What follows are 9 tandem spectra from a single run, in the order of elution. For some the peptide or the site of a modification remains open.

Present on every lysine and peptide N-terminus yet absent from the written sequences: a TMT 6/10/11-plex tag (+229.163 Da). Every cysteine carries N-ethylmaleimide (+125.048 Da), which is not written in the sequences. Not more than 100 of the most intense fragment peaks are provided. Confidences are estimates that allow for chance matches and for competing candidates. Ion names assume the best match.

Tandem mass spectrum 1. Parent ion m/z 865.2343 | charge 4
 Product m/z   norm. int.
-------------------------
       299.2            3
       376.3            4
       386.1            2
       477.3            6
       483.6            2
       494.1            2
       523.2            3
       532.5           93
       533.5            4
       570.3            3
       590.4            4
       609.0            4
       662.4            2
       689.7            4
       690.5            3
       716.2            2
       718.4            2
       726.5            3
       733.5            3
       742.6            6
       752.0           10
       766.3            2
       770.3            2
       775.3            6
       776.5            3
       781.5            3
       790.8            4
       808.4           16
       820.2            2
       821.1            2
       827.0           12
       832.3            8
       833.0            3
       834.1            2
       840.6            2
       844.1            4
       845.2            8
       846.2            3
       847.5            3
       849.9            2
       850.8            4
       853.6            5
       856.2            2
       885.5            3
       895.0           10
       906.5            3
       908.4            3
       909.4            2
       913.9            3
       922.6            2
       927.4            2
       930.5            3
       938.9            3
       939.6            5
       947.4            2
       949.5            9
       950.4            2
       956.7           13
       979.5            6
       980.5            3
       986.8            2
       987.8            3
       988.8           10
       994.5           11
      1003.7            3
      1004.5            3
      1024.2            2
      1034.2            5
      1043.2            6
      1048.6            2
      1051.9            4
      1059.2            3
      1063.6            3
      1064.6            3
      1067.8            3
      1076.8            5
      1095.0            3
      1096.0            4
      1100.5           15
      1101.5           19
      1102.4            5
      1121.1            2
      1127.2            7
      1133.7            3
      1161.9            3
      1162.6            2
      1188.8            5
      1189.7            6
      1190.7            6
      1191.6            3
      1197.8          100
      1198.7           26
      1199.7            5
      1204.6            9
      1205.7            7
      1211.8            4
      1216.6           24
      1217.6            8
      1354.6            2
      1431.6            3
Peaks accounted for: {"y1 +K": 376.3, "y2 +T": 477.3, "y3 +L": 590.4, "y4 +Q": 718.4, "y5 +G": 775.3, "y6 +F": 922.6, "y7 +G": 979.5, "y9 +PQ": 1204.6, "y16^2": 1197.8, "y19^3 +PKD": 988.8, "b2 +TY": 494.1, "b5 +PKD": 1063.6, "b5^2": 532.5, "b12^3": 752.0, "b14^3 +PQ": 827.0, "b16^3 +GF": 895.0, "b18^3 +GQ": 956.7, "b19^3 or y13-H2O^2": 994.5, "y7 13C": 980.5, "y9 13C": 1205.7}
Hits: {"TYPKDPYQEEKWPQGFGQLTK at M+1": 0.99}

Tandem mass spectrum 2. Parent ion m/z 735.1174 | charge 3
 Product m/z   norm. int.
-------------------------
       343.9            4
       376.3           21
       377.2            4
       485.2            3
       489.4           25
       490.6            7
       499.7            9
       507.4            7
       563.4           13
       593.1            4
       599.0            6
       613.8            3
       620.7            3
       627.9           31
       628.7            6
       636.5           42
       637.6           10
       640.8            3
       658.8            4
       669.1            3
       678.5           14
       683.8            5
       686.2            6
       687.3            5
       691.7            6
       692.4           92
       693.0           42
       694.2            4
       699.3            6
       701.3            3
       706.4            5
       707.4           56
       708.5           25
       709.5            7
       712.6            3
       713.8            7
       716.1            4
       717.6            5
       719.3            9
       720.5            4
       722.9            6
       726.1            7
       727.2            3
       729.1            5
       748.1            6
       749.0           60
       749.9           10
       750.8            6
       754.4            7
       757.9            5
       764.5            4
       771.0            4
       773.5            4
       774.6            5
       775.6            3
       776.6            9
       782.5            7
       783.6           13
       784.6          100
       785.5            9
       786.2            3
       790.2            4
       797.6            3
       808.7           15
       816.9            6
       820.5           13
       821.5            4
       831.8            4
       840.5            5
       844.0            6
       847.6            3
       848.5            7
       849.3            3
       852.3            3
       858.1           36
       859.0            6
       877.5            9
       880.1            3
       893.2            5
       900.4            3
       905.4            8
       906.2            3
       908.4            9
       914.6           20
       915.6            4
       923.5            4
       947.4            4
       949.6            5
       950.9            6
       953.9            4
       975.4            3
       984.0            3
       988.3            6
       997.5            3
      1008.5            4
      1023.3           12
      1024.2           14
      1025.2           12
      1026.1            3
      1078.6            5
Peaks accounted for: {"y1 +K": 376.3, "y2 +L": 489.4, "y3 +F": 636.5, "y4 +A": 707.4, "y5 +I": 820.5, "y6 +E": 949.6, "y7 +E": 1078.6, "b3 +KVE[Dehydrated]": 797.6, "b5^2 +SL": 499.7, "b6^2 +Q": 563.4, "b7^2 +E": 627.9, "b8^2 +E": 692.4, "b9^2 +I": 749.0, "b10^2 +A": 784.6, "b11^2 +F": 858.1, "b12^2 +L": 914.6, "y1 13C": 377.2, "y3 13C": 637.6, "y4 13C": 708.5, "y5 13C": 821.5}
Hits: {"KVE[Dehydrated]SLQEEIAFLK": 0.70, "KVES[Dehydrated]LQEEIAFLK": 0.20}
The site of the modification is ambiguous.

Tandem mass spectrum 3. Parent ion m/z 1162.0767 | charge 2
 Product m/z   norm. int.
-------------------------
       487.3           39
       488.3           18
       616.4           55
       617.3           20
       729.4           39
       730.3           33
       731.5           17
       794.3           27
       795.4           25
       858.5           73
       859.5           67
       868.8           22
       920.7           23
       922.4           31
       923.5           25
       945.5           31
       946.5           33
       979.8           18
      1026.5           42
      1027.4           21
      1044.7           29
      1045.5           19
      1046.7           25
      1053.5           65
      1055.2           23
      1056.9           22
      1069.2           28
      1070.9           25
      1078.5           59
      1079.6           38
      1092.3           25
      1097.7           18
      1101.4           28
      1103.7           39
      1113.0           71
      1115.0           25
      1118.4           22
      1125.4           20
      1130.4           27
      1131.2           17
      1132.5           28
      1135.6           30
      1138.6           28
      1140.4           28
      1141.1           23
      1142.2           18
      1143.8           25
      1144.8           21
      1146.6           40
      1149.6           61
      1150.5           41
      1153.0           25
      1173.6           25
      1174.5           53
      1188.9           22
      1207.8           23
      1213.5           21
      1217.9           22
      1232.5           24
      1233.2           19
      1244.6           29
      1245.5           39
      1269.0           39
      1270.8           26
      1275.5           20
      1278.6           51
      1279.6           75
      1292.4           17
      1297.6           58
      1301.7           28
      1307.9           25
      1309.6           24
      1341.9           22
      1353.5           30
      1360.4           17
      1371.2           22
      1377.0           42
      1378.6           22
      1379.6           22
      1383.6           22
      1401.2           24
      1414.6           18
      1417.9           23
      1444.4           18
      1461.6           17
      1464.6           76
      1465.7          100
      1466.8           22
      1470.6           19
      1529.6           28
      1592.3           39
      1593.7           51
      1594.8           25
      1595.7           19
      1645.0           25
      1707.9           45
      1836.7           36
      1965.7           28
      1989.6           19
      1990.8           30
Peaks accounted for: {"y8": 794.3, "y9 +Q[Deamidated]": 923.5, "y11 +GV": 1079.6, "y13 +EA": 1279.6, "y14 +V": 1378.6, "y15 +S": 1465.7, "y16 +E": 1594.8, "y17 +L": 1707.9, "y18 +E": 1836.7, "b2 +QE": 487.3, "b3 +E": 616.4, "b4 +L": 729.4, "b5 +E": 858.5, "b6 +S": 945.5, "b7 +V": 1044.7, "b8 +E": 1173.6, "b9 +A": 1244.6, "b10 +G": 1301.7, "b12 +VQ[Deamidated]": 1529.6, "y12-H2O": 1132.5, "b7-H2O": 1026.5, "b11-NH3": 1383.6, "precursor-H2O^2": 1153.0, "b3 13C": 617.3, "b7-H2O 13C": 1027.4, "b7 13C": 1045.5, "y14 13C": 1379.6, "y15 13C": 1466.8, "y16 13C": 1595.7}
Hits: {"QEELESVEAGVQ[Deamidated]GGAFEGTR": 0.85, "QEELESVEAGVQGGAFEGTR at M+1": 0.10}
Deamidation and a 13C precursor both add about 1 Da.

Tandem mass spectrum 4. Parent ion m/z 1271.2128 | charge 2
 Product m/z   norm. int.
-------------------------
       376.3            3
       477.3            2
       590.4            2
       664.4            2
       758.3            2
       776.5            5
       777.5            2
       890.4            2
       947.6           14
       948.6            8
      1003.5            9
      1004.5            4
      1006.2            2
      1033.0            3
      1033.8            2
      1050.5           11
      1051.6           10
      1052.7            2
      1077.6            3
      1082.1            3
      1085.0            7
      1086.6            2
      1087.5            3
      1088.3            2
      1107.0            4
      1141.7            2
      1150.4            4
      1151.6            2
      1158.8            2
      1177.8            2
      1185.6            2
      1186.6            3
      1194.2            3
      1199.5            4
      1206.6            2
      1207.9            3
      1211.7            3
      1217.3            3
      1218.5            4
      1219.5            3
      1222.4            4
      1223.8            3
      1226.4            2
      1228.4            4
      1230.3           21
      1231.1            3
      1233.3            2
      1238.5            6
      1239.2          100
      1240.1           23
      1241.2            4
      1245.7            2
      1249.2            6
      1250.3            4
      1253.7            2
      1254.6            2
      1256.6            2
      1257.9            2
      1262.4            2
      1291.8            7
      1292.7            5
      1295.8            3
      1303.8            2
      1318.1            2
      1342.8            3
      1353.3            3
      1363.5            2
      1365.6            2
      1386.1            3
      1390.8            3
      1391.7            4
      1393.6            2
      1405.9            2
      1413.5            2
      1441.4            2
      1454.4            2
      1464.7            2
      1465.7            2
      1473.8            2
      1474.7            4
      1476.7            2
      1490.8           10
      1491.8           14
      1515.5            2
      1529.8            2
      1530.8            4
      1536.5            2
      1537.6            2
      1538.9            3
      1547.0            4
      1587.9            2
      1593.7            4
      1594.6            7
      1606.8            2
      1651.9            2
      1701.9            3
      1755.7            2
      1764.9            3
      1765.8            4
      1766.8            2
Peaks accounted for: {"y1 +K": 376.3, "y3 +LT": 590.4, "y6 +PLF": 947.6, "y8 +TE": 1177.8, "y9 +N": 1291.8, "y10 +V": 1390.8, "b6": 776.5, "b7 +N": 890.4, "b8 +L": 1003.5, "b13": 1593.7, "b6 13C": 777.5, "y6 13C": 948.6, "b8 13C": 1004.5, "y9 13C": 1292.7}
Hits: {"ASSSTINLM[Oxidation]VNTEPLFLTK at M+1": 0.85}

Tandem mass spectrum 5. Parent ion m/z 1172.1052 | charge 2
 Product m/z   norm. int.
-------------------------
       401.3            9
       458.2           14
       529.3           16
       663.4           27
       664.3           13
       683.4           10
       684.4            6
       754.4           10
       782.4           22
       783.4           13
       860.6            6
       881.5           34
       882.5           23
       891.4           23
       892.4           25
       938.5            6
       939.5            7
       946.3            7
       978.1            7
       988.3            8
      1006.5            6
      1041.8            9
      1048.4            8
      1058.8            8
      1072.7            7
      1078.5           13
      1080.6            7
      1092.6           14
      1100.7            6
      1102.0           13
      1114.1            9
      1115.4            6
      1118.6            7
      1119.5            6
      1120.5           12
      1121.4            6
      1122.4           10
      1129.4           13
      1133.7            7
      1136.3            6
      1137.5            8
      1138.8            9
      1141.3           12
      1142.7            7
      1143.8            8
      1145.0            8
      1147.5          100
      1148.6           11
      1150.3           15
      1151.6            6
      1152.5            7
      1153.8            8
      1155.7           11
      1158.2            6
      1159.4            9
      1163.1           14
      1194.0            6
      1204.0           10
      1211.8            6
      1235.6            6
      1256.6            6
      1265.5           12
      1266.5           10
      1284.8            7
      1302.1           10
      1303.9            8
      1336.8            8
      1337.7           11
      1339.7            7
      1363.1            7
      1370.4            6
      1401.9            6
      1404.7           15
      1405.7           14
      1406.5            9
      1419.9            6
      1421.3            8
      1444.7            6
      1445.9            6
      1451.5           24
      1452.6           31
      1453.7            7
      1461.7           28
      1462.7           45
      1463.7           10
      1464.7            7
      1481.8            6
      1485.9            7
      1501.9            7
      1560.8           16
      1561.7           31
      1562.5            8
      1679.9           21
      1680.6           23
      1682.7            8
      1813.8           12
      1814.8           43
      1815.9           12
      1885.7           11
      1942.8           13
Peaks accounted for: {"y3 +IIR": 401.3, "y5 +FD": 663.4, "y7 +ID": 891.4, "y8 +D": 1006.5, "y12": 1404.7, "y13 +G": 1461.7, "y14 +V": 1560.8, "y17 +PGV": 1813.8, "b1 +C": 458.2, "b2 +A": 529.3, "b4 +PG": 683.4, "b5 +V": 782.4, "b6 +V": 881.5, "b7 +G": 938.5, "b10 +PTE": 1265.5, "b11 +A": 1336.8, "b14 +DID": 1679.9, "y13-NH3": 1444.7, "b9-H2O": 1118.6, "a5": 754.4, "y5 13C": 664.3, "b4 13C": 684.4, "b5 13C": 783.4, "b6 13C": 882.5, "b9-H2O 13C": 1119.5, "b10 13C": 1266.5, "y12 13C": 1405.7, "y13-NH3 13C": 1445.9}
Hits: {"CAPGVVGPTEADIDFDIIR at M+1": 0.99}

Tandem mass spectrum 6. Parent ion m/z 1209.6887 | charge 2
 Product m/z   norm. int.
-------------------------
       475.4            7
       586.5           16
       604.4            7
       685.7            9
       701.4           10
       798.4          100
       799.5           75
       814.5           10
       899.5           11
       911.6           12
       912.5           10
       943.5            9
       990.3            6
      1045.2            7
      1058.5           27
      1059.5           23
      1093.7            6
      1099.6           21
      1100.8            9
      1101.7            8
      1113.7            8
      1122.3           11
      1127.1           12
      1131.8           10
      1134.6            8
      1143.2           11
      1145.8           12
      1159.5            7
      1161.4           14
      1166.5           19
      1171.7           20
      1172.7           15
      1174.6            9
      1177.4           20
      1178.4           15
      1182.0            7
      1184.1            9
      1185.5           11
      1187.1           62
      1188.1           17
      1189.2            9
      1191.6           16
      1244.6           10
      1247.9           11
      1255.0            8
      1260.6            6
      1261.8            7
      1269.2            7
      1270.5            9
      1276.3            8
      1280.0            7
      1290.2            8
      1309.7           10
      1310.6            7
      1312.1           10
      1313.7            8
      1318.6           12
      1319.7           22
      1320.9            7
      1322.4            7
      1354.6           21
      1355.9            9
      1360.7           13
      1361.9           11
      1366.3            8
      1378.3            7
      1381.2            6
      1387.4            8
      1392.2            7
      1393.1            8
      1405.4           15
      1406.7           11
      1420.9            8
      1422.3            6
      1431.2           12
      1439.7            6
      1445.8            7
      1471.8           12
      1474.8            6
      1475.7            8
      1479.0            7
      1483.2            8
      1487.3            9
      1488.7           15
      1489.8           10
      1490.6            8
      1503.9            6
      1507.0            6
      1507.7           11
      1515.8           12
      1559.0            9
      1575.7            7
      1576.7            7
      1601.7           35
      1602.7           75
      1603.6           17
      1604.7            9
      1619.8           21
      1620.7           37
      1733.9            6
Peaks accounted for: {"y2 +VK": 475.4, "y3 +E": 604.4, "y4 +P": 701.4, "y5 +P": 798.4, "y6 +L": 911.6, "y8 +ST": 1099.6, "y11 +DLF": 1474.8, "b6": 814.5, "b7 +E": 943.5, "b8 +D": 1058.5, "b9 +L": 1171.7, "b10 +F": 1318.6, "b13 +STL": 1619.8, "b12-H2O": 1488.7, "b13-H2O": 1601.7, "b8 13C": 1059.5, "y8 13C": 1100.8, "b9 13C": 1172.7, "b12-H2O 13C": 1489.8}
Hits: {"SGLVVEEDLFSTLPPEVK at M+1": 0.99}

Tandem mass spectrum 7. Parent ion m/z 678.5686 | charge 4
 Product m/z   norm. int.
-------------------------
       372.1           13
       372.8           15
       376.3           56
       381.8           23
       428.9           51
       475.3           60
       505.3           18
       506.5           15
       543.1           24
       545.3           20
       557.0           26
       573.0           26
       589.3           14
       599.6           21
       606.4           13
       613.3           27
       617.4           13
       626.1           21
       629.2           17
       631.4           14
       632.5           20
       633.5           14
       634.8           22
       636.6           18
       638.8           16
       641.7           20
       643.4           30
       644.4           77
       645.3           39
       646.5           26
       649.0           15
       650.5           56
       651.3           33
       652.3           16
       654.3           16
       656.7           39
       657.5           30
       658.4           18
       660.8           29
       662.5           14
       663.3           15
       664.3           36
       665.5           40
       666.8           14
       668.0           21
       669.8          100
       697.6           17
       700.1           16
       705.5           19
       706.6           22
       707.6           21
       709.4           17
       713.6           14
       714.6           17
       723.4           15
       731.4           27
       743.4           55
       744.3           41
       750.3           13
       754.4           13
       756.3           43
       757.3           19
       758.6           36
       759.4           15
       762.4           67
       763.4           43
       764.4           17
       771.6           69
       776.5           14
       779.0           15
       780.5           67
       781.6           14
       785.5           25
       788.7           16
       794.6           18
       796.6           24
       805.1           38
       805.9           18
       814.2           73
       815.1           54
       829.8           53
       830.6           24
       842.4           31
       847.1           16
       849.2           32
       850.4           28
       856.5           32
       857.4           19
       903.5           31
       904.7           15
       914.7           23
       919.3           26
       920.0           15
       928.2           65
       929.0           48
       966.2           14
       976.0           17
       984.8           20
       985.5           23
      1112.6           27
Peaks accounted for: {"y4": 665.5, "y5 +P": 762.4, "y6 +S": 849.2, "y13^2": 785.5, "y14^2 +G": 814.2, "y15^2 +C": 928.2, "y16^2 +L": 984.8, "b3 +DAE": 545.3, "b4 +V": 644.4, "b5 +V": 743.4, "b6 +L": 856.5, "b10^2": 650.5, "b12^2 +ES": 758.6, "b4 13C": 645.3, "y5 13C": 763.4, "b6 13C": 857.4}
Hits: {"DAEVVLCGGTESMSQSPYCVR at M+1": 0.99}

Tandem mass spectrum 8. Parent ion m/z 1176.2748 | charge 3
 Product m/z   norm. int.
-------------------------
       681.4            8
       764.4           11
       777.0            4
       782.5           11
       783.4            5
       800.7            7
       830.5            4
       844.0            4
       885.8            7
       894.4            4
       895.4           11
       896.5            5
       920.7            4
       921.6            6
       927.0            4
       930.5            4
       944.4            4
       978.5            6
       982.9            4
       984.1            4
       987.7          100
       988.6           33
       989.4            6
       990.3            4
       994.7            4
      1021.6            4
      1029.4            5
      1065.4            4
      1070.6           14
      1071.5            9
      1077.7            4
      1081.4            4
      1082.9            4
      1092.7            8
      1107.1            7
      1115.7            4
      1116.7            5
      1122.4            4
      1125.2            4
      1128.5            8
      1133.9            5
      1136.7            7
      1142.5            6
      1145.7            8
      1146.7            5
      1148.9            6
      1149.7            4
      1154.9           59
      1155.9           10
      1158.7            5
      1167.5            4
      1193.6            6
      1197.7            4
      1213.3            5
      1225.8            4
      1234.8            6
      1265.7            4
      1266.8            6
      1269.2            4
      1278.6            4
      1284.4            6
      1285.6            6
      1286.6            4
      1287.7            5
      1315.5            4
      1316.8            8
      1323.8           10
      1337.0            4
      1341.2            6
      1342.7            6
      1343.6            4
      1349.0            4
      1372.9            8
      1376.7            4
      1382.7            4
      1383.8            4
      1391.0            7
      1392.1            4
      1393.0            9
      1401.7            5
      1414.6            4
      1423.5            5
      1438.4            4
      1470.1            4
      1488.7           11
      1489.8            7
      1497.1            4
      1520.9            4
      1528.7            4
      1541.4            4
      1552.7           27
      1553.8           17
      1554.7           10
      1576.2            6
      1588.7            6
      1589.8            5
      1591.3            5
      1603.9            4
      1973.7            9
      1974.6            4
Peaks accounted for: {"y4": 681.4, "y5 +T": 782.5, "y6 +L": 895.4, "y7 +V": 994.7, "y12": 1552.7, "b4": 830.5, "b5 +N": 944.4, "b7 +PL": 1154.9, "b10 +MGW": 1528.7, "b13^2 +AST": 894.4, "b15 +AD": 1973.7, "b15^2": 987.7, "b22^2": 1372.9, "y5-H2O": 764.4, "y5 13C": 783.4, "y6 13C": 896.5, "b7 13C": 1155.9, "y12 13C": 1553.8, "b15 13C": 1974.6}
Hits: {"ERWENPLMGWASTADPLSNM[Oxidation]VLTFSAK at M+1": 0.45, "ERWENPLMGWASTADPLSN[Deamidated]M[Oxidation]VLTFSAK": 0.25, "ERWEN[Deamidated]PLMGWASTADPLSNM[Oxidation]VLTFSAK": 0.25}
Deamidation and a 13C precursor both add about 1 Da.

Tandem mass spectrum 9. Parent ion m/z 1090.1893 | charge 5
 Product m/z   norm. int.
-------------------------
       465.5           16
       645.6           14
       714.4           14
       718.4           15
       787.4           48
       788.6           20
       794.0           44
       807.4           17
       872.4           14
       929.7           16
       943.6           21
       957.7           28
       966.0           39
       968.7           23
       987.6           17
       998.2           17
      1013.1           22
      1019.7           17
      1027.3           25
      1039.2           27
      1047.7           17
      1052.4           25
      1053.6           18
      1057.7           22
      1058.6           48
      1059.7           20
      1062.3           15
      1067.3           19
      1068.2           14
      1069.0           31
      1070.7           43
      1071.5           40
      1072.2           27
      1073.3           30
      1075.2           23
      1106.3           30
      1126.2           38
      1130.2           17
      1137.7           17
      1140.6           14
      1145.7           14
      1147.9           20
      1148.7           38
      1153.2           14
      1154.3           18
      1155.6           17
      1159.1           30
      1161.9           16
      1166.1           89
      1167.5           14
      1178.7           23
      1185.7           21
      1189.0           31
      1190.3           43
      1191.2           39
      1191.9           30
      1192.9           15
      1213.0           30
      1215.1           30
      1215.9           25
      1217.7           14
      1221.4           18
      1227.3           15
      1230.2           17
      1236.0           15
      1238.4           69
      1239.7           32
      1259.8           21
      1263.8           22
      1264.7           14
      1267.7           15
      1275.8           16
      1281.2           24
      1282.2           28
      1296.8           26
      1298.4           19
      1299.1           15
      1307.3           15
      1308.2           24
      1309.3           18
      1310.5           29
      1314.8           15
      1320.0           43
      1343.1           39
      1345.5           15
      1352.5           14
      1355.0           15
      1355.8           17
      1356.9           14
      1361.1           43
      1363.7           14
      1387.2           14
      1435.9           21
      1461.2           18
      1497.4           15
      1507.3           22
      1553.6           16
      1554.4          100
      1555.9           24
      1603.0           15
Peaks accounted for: {"y4": 929.7, "y4^2": 465.5, "y13^2": 1070.7, "y14^2 +A": 1106.3, "y16^2 +TY": 1238.4, "y18^2 +GS": 1310.5, "y19^2 +T": 1361.1, "y21^2 +SI": 1461.2, "b14^2": 1069.0, "b15^2 +N[Deamidated]": 1126.2}
Hits: {"MFILDKVEGDTCSLN[Deamidated]EFSITGSTYAPIGEVQKDDKPVK": 0.30, "MFILDKVEGDTCSLNEFSITGSTYAPIGEVQ[Deamidated]KDDKPVK": 0.05, "MFILDKVEGDTCSLNEFSITGSTYAPIGEVQKDDKPVK at M+1": 0.05}

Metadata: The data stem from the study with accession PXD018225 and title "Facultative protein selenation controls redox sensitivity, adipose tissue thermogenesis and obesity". Organism(s): Mus musculus. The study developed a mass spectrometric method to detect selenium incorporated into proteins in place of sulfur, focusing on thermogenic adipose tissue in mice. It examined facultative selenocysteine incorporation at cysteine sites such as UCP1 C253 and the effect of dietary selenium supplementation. The protease here was trypsin. The measurements used LTQ Orbitrap Velos as the mass spectrometer and CID for fragmentation. Expect fragment mass errors of up to 0.5 m/z.